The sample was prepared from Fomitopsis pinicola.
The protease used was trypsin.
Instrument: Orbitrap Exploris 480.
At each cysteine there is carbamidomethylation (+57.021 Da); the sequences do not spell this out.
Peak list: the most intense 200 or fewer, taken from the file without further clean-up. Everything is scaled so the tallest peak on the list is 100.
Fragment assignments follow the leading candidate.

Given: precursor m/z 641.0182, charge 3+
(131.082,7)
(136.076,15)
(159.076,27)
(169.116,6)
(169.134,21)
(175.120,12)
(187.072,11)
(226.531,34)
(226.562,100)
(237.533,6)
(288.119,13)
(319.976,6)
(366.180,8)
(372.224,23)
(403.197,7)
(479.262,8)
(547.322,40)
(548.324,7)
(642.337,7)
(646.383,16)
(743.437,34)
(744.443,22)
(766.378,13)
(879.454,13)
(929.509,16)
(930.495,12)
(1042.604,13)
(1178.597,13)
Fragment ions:
175.120 → y1 +R
547.322 → y5
646.383 → y6 +V
743.437 → y7 +P
372.224 → y7^2
929.509 → y9 +GE
1042.604 → y10 +L
159.076 → b2 +TG
288.119 → b3 +E
766.378 → b7
879.454 → b8 +I
1178.597 → b11 +LGE
131.082 → a2
187.072 → internal GE
366.180 → internal LDH
479.262 → internal LLDH
548.324 → y5 13C
744.443 → y7 13C
Match: TGELLDHILGEPVSATLR
Probability correct: 99%
Mods: none; Molecular formula: C84H141N23O28; Monoisotopic mass: 1920.0316 Da; Error: +0.6 ppm; Bonds covered: 9 of 17; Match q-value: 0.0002; Protein match: Uncharacterized protein (FOMPIDRAFT_63286, S8EGC0); Residues: 206-223; Residues whose order the peaks leave open: T1-G2, L4-H7, G10-E11, S14-L17